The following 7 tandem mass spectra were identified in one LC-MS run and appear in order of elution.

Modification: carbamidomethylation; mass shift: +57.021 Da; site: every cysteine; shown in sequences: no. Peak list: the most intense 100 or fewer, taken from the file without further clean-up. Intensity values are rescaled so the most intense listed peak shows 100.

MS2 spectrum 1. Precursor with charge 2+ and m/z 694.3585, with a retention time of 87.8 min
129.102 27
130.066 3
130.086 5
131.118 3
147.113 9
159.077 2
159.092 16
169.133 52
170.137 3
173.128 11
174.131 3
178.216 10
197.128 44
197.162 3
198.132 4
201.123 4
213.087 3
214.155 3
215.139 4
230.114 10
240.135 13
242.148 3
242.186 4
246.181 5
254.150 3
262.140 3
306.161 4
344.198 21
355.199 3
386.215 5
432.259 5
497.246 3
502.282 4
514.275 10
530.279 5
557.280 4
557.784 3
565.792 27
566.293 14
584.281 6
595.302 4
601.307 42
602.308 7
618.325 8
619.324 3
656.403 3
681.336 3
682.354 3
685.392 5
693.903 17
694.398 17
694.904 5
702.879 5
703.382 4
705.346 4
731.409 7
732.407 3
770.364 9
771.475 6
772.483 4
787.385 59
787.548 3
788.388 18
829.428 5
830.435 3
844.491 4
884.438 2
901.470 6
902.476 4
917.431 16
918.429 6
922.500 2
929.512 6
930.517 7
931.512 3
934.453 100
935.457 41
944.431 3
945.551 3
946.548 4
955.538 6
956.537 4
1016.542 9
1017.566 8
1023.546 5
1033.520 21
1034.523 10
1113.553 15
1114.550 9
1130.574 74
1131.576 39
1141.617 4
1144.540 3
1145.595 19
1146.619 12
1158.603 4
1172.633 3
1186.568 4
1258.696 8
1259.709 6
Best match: GSIPVFWSQRPN (99%)
Chemical formula: C64H94N18O17; Precursor mass error: -1.4 ppm; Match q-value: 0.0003; Termini: one end was not made by the enzyme
Assigned peaks: 230.114 = y2, 386.215 = y3, 514.275 = y4, 601.307 = y5, 787.385 = y6, 934.453 = y7, 1033.520 = y8, 1130.574 = y9, 565.792 = y9 2+, 355.199 = b4, 1158.603 = b10, 213.087 = y2-NH3, 497.246 = y4-NH3, 584.281 = y5-NH3, 770.364 = y6-NH3, 917.431 = y7-NH3, 1113.553 = y9-NH3, 557.280 = y9-NH3 2+, 240.135 = b3-H2O, 169.133 = internal PV-CO, 173.128 = internal SI-CO, 197.128 = internal PV, 201.123 = internal SI, 344.198 = internal PVF, 530.279 = internal PVFW, 159.092 = imm W, 170.137 = internal PV-CO iso1, 174.131 = internal SI-CO iso1, 198.132 = internal PV iso1, 557.784 = y9-NH3 2+ iso1, 566.293 = y9 2+ iso1, 602.308 = y5 iso1, 788.388 = y6 iso1, 918.429 = y7-NH3 iso1, 935.457 = y7 iso1, 1034.523 = y8 iso1, 1114.550 = y9-NH3 iso1, 1131.576 = y9 iso1

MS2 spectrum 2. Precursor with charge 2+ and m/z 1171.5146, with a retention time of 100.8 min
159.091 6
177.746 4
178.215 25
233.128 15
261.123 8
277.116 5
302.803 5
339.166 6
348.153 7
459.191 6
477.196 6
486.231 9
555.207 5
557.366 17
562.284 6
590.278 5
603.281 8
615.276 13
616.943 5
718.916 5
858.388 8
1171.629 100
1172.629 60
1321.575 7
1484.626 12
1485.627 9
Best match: PYSELNYETSHYPASPDSWV (90%)
Chemical formula: C107H144N24O36; Precursor mass error: -1.2 ppm; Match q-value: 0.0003
Assigned peaks: 603.281 = y5, 858.388 = y8, 261.123 = b2, 348.153 = b3, 477.196 = b4, 590.278 = b5, 1321.575 = b11, 1484.626 = b12, 459.191 = b4-H2O, 233.128 = a2, 562.284 = a5, 159.091 = imm W, 1485.627 = b12 iso1

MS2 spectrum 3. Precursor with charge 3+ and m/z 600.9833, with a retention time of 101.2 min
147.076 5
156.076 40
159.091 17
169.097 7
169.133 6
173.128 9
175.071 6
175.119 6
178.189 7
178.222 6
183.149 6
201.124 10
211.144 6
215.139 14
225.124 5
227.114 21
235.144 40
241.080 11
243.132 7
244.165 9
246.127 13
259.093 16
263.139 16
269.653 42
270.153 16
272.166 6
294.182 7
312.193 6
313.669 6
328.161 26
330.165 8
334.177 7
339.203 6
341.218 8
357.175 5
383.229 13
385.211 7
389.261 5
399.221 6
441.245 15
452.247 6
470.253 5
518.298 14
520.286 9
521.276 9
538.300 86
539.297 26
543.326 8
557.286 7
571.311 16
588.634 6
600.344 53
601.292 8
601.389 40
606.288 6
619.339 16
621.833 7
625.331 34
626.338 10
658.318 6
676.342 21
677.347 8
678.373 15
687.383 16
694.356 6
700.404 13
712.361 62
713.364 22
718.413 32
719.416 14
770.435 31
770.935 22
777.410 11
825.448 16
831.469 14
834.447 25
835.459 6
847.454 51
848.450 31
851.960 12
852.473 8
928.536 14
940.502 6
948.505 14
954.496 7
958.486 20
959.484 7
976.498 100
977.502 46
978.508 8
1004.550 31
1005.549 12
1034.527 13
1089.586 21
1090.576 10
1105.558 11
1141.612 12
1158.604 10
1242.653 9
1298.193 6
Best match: KLFETVEELSSPLTAH (99%)
Chemical formula: C81H129N19O27; Precursor mass error: -1.4 ppm; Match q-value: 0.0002; Termini: one end was not made by the enzyme
Assigned peaks: 156.076 = y1, 227.114 = y2, 328.161 = y3, 441.245 = y4, 538.300 = y5, 269.653 = y5 2+, 625.331 = y6, 712.361 = y7, 825.448 = y8, 954.496 = y9, 518.298 = b4, 619.339 = b5, 718.413 = b6, 847.454 = b7, 976.498 = b8, 1089.586 = b9, 520.286 = y5-H2O, 694.356 = y7-H2O, 700.404 = b6-H2O, 958.486 = b8-H2O, 1158.604 = b10-H2O, 948.505 = a8, 147.076 = internal SS-CO, 173.128 = internal TV-CO, 175.071 = internal SS, 183.149 = internal PL-CO, 201.124 = internal TV, 211.144 = internal PL, 215.139 = internal LT, 225.124 = internal EL-H2O, 241.080 = internal EE-H2O, 243.132 = internal EL, 259.093 = internal EE, 294.182 = internal PLT-H2O, 312.193 = internal PLT, 330.165 = internal ETV, 383.229 = internal PLTA, 399.221 = internal SPLT, 270.153 = y5 2+ iso1, 626.338 = y6 iso1, 713.364 = y7 iso1, 719.416 = b6 iso1, 848.450 = b7 iso1, 959.484 = b8-H2O iso1, 977.502 = b8 iso1, 978.508 = b8 iso2

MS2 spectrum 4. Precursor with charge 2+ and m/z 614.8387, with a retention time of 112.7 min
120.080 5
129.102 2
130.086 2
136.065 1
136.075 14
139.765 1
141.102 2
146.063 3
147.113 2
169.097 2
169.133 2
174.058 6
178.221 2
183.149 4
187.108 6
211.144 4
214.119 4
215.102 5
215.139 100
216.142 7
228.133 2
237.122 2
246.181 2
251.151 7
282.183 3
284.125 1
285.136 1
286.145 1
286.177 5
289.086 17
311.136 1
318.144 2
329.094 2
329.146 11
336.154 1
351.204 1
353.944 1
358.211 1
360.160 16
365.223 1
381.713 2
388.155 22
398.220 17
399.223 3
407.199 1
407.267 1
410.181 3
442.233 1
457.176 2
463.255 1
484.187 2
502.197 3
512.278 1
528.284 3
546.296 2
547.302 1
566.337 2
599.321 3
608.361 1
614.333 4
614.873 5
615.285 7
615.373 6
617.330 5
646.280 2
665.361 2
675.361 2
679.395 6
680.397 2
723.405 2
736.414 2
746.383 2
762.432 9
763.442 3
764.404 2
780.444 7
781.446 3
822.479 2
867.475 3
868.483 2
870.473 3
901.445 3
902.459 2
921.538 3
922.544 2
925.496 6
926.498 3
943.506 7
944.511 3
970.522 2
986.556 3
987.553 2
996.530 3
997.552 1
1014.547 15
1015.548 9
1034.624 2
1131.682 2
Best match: IHFPLATYAPV (99%)
Chemical formula: C61H89N13O14; Precursor mass error: -1.9 ppm; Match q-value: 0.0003; Termini: one end was not made by the enzyme
Assigned peaks: 215.139 = y2, 286.177 = y3, 251.151 = b2, 398.220 = b3, 608.361 = b5, 679.395 = b6, 780.444 = b7, 943.506 = b8, 1014.547 = b9, 762.432 = b7-H2O, 925.496 = b8-H2O, 463.255 = b8-H2O 2+, 996.530 = b9-H2O, 986.556 = a9, 141.102 = internal AP-CO, 169.097 = internal AP, 183.149 = internal PL-CO, 211.144 = internal PL, 282.183 = internal PLA, 285.136 = internal HF, 318.144 = internal ATY-H2O, 336.154 = internal ATY, 358.211 = internal FPL, 546.296 = internal PLATY, 617.330 = internal PLATYA, 120.080 = imm F, 136.075 = imm Y, 216.142 = y2 iso1, 399.223 = b3 iso1, 547.302 = internal PLATY iso1, 680.397 = b6 iso1, 763.442 = b7-H2O iso1, 781.446 = b7 iso1, 926.498 = b8-H2O iso1, 944.511 = b8 iso1, 987.553 = a9 iso1, 1015.548 = b9 iso1

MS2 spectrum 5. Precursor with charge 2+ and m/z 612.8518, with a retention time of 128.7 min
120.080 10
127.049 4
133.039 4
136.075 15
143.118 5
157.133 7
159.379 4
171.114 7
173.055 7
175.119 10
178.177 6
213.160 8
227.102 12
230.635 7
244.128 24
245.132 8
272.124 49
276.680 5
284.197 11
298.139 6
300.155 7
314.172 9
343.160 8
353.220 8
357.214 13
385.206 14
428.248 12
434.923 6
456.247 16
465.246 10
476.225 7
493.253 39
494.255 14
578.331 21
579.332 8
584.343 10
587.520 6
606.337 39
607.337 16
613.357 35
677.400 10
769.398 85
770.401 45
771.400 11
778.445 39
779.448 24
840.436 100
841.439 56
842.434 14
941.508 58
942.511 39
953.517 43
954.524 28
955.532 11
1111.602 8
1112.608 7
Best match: LGIYTVLFE(me)R (85%)
Chemical formula: C59H93N13O15; Precursor mass error: -1.9 ppm; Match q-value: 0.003
Assigned peaks: 175.119 = y1, 465.246 = y3, 578.331 = y4, 677.400 = y5, 778.445 = y6, 941.508 = y7, 171.114 = b2, 284.197 = b3, 143.118 = a2, 120.080 = imm F, 136.075 = imm Y, 579.332 = y4 iso1, 779.448 = y6 iso1, 942.511 = y7 iso1

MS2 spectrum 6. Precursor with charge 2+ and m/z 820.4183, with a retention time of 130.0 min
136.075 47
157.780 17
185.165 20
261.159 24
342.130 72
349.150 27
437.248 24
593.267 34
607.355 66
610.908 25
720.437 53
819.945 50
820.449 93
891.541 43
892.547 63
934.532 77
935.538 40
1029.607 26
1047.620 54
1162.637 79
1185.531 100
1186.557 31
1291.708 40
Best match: YGQEDIDVIGLTFR(me) (85%)
Chemical formula: C74H114N18O24; Precursor mass error: -2.0 ppm; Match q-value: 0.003
Assigned peaks: 437.248 = y3, 607.355 = y5, 720.437 = y6, 934.532 = y8, 1047.620 = y9, 1162.637 = y10, 349.150 = b3, 1029.607 = y9-H2O, 1186.557 = b11-NH3, 136.075 = imm Y, 935.538 = y8 iso1

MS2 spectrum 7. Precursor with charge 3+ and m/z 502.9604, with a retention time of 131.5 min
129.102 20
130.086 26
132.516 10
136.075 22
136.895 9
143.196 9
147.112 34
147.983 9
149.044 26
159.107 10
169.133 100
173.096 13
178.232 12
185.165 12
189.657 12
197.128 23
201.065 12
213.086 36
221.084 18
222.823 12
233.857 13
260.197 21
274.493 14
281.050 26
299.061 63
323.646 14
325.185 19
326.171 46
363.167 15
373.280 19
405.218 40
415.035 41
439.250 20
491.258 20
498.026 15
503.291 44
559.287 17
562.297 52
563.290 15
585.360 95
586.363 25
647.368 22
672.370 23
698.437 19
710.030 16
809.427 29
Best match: PVQAYLHIPDIIK (99%)
Chemical formula: C72H115N17O18; Precursor mass error: -0.8 ppm; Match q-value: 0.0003; Termini: one end was not made by the enzyme
Assigned peaks: 147.112 = y1, 260.197 = y2, 373.280 = y3, 585.360 = y5, 698.437 = y6, 197.128 = b2, 325.185 = b3, 559.287 = b5, 672.370 = b6, 809.427 = b7, 405.218 = b7 2+, 129.102 = y1-H2O, 130.086 = y1-NH3, 647.368 = y11-NH3 2+, 169.133 = a2, 213.086 = internal PD, 326.171 = internal IPD, 363.167 = internal QAY, 136.075 = imm Y, 586.363 = y5 iso1

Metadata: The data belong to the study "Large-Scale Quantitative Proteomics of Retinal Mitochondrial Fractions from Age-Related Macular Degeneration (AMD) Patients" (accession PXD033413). The analysed material came from Homo sapiens. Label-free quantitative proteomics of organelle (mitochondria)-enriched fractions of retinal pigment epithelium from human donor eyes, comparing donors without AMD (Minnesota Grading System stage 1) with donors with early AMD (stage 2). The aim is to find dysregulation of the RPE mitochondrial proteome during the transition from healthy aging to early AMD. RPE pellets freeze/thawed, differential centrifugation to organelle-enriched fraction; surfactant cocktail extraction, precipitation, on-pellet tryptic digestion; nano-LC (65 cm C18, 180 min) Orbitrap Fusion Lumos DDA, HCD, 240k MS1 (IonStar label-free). Recorded for this sample: material: retinal pigment epithelium, organelle-enriched fraction; clinical group: no AMD (Minnesota Grading System stage 1). Peptides were produced with trypsin as the protease. Spectra from Orbitrap Fusion Lumos.